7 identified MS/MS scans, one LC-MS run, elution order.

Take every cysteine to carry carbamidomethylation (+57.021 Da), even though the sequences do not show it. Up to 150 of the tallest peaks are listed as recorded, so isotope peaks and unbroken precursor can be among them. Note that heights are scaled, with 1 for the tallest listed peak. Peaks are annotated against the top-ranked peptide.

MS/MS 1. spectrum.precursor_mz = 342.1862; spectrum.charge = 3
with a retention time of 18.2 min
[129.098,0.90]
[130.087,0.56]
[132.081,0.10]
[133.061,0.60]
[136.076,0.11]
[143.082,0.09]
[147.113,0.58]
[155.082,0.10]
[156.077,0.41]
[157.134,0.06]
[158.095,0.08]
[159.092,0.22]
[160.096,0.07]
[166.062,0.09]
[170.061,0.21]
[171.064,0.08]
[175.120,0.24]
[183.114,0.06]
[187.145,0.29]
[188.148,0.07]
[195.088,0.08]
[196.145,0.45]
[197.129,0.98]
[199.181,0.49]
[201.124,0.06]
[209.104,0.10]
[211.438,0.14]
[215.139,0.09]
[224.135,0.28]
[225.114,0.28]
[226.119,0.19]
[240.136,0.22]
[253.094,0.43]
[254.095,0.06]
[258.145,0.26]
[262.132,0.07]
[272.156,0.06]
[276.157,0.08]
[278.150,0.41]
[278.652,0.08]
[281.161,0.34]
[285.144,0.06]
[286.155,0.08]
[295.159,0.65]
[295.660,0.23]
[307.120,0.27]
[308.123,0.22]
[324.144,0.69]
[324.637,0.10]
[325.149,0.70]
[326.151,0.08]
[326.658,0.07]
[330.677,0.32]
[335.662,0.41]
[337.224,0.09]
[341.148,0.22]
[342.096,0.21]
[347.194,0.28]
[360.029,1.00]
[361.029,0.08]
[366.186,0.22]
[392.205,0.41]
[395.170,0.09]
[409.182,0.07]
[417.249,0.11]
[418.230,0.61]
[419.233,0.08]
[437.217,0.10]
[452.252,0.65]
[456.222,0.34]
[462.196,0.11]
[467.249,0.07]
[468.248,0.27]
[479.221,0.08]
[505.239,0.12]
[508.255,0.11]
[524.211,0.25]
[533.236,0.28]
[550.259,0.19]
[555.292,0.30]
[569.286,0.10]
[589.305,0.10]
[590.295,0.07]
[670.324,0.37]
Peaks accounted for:
147.113	y1 +K
276.157	y2 +E
347.194	y3 +A
418.230	y4 +A
555.292	y5 +H
278.150	y5(2+)
670.324	y6 +D
335.662	y6(2+)
392.205	y7(2+) +L
130.087	y1-NH3
258.145	y2-H2O
326.658	y6-H2O(2+)
337.224	b3-H2O
452.252	b4-H2O
589.305	b5-H2O
590.295	b5-NH3
295.159	b5-H2O(2+)
330.677	b6-H2O(2+)
395.170	internal DHAA
409.182	internal HAAE
437.217	internal LDHA
278.652	y5(2+) isotope
295.660	b5-H2O(2+) isotope
419.233	y4 isotope
Match: QLLDHAAEK
Conf.: 0.99
PTMs: none
Molecular formula: C44H73N13O15
Precursor error: +1.8 ppm
Backbone bonds with an ion: 7 of 8
Precursor neutral mass: 1023.537 Da
Order not shown by the fragments: Q1-L2

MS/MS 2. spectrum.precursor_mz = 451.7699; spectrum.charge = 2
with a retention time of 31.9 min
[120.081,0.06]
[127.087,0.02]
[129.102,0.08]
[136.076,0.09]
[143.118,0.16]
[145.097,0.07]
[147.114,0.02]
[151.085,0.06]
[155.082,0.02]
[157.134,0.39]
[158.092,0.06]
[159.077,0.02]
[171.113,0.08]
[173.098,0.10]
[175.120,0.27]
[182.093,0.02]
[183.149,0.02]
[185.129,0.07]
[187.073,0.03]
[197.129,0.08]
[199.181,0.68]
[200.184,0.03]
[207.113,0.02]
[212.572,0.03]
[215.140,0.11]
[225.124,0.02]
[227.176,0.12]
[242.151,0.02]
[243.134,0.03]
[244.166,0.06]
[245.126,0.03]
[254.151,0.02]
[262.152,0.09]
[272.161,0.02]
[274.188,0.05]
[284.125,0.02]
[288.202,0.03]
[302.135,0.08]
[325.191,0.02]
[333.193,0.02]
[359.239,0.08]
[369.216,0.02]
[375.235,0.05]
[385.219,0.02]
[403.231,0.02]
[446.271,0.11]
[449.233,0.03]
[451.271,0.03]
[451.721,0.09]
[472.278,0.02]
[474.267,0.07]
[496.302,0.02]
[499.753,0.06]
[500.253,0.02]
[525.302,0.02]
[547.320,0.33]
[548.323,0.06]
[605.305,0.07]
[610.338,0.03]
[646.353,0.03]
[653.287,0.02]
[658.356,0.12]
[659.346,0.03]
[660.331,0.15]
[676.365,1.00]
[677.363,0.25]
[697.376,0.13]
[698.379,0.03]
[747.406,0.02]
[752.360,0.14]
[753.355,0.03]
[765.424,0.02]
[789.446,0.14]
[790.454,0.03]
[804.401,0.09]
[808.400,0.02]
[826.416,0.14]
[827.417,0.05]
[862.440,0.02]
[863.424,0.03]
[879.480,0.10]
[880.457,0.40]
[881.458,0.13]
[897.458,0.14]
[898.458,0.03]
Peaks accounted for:
175.120	y1 +R
262.152	y2 +S
375.235	y3 +I
446.271	y4 +A
547.320	y5 +T
676.365	y6 +E
789.446	y7 +I
227.176	b2 +LI
158.092	y1-NH3
245.126	y2-NH3
658.356	y6-H2O
199.181	a2
215.140	internal IE-CO
225.124	internal IE-H2O
243.134	internal IE
254.151	internal AIS-H2O
272.161	internal AIS
284.125	internal ETA-H2O
302.135	internal ETA
200.184	a2 isotope
548.323	y5 isotope
677.363	y6 isotope
790.454	y7 isotope
Match: LIETAISR
Conf.: 0.99
PTMs: none
Molecular formula: C39H71N11O13
Precursor error: +2.2 ppm
Backbone bonds with an ion: 7 of 7
Precursor neutral mass: 901.525 Da
Order not shown by the fragments: none
Probable co-eluting peptide: AIGITAESNHALR (3+), giving b2 185.129, b3 242.151, y2 288.202, y3 359.239, y4 496.302, y6 697.376, y7 826.416, y8 897.458

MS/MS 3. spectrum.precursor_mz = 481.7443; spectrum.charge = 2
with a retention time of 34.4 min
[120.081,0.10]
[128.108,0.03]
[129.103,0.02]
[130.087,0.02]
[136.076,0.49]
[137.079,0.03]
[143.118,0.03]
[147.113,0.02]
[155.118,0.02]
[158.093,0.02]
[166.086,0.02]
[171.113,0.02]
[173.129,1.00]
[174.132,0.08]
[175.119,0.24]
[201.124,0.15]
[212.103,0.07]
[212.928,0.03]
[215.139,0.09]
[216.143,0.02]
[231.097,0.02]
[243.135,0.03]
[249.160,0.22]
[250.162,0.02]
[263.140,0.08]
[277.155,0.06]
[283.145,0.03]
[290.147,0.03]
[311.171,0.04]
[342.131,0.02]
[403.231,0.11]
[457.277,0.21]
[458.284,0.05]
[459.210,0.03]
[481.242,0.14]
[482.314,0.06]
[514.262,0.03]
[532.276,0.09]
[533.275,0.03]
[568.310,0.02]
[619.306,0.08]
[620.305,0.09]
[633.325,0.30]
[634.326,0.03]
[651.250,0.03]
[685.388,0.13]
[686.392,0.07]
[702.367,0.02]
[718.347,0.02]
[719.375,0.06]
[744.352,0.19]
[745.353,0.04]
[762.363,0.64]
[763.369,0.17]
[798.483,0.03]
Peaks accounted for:
175.119	y1 +R
290.147	y2 +D
403.231	y3 +L
532.276	y4 +E
633.325	y5 +T
762.363	y6 +E
201.124	b2 +SI
158.093	y1-NH3
514.262	y4-H2O
744.352	y6-H2O
173.129	a2
215.139	internal IE-CO
231.097	internal ET
243.135	internal IE
459.210	internal TELD
174.132	a2 isotope
216.143	internal IE-CO isotope
533.275	y4 isotope
634.326	y5 isotope
745.353	y6-H2O isotope
763.369	y6 isotope
Match: SIETELDR
Conf.: 0.99
PTMs: none
Molecular formula: C39H67N11O17
Precursor error: +2.5 ppm
Backbone bonds with an ion: 6 of 7
Precursor neutral mass: 961.474 Da
Order not shown by the fragments: S1-I2

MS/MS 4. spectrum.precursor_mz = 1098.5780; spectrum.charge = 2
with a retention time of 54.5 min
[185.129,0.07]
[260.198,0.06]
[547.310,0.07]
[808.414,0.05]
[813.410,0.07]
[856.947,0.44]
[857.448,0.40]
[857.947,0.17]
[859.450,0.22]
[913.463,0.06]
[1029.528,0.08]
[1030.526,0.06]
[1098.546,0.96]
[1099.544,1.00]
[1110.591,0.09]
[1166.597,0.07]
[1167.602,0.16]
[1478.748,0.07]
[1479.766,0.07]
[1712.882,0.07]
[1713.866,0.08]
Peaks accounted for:
260.198	y2 +LK
547.310	y5 +TGE
1029.528	y9
1166.597	y10 +H
1478.748	y14
808.414	y15(2+) +H
1712.882	y16 +P
856.947	y16(2+)
185.129	b2 +IA
857.448	y16(2+) isotope
857.947	y16(2+) 2nd isotope
1030.526	y9 isotope
Match: IALADPHGAALHAFYTTGELK
Conf.: 0.90
PTMs: none
Molecular formula: C101H154N26O29
Precursor error: +1.8 ppm
Backbone bonds with an ion: 8 of 20
Precursor neutral mass: 2195.141 Da
Order not shown by the fragments: I1-A2, L3-D5, G8-L11, A13-T16, T17-E19, L20-K21

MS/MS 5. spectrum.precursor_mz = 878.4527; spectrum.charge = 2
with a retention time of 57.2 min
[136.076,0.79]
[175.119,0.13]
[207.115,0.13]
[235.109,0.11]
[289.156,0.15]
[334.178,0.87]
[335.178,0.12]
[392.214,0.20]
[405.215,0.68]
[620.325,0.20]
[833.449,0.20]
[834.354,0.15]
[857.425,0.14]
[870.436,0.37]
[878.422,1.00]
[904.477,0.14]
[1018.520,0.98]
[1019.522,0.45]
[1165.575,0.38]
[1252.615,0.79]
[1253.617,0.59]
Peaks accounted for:
392.214	y4
620.325	y6 +DI
904.477	y9 +GQV
1018.520	y11 +GG
1165.575	y12 +F
1252.615	y13 +S
334.178	b3 +GIY
405.215	b4 +A
207.115	internal YA-CO
235.109	internal YA
136.076	imm Y
1019.522	y11 isotope
1253.617	y13 isotope
Match: GIYAVSFGGGQVDITSGK
Conf.: 0.90
PTMs: none
Molecular formula: C78H122N20O26
Precursor error: +3.9 ppm
Backbone bonds with an ion: 8 of 17
Precursor neutral mass: 1754.891 Da
Order not shown by the fragments: G1-Y3, G10-V12, D13-I14, T15-K18

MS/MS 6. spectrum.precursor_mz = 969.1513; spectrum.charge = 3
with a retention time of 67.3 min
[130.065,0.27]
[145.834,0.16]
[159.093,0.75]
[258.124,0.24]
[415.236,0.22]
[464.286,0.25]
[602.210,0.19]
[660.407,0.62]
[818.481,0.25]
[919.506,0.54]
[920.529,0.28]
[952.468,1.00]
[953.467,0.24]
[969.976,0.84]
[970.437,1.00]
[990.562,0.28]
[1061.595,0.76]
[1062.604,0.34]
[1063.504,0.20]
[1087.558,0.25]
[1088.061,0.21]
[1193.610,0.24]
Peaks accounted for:
464.286	y4
660.407	y6 +PV
818.481	y8 +GT
990.562	y10 +AT
1061.595	y11 +A
1087.558	y22(2+)
258.124	b2 +WA
415.236	internal PVFA
159.093	imm W
1062.604	y11 isotope
1088.061	y22(2+) isotope
Match: WASCNIFSTQDHAAAAIAATGTPVFAVK
Conf.: 0.90
PTMs: only the fixed ones
Molecular formula: C130H197N35O39S
Precursor error: +3.2 ppm
Backbone bonds with an ion: 7 of 27
Precursor neutral mass: 2904.432 Da
Order not shown by the fragments: W1-A2, S3-I6, F7-I17, A19-T20, G21-T22, P23-V24, F25-K28

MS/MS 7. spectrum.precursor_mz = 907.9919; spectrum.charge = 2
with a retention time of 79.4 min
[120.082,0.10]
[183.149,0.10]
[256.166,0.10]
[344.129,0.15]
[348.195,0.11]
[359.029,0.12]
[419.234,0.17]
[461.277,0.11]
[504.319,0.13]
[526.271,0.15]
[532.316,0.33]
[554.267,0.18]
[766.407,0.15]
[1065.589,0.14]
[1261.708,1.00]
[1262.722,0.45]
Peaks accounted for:
348.195	y4
461.277	y5 +L
766.407	y8 +TGF
1065.589	y11 +SVL
1261.708	y13 +PV
344.129	b3 +MPD
554.267	b5 +PI
526.271	a5
120.082	imm F
Match: MPDPIPVSVLTGFLGSGK
Conf.: 0.90
PTMs: none
Molecular formula: C83H135N19O24S
Precursor error: +2.4 ppm
Backbone bonds with an ion: 6 of 17
Precursor neutral mass: 1813.969 Da
Order not shown by the fragments: M1-D3, P4-I5, P6-V7, S8-L10, T11-F13, G15-K18

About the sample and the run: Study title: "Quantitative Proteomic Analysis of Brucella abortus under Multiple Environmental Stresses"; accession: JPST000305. The origin of the sample is Brucella abortus. Sample conditions: strain: 104-M; material: cells. The protease used was trypsin. What were the spectra measured on? Q Exactive.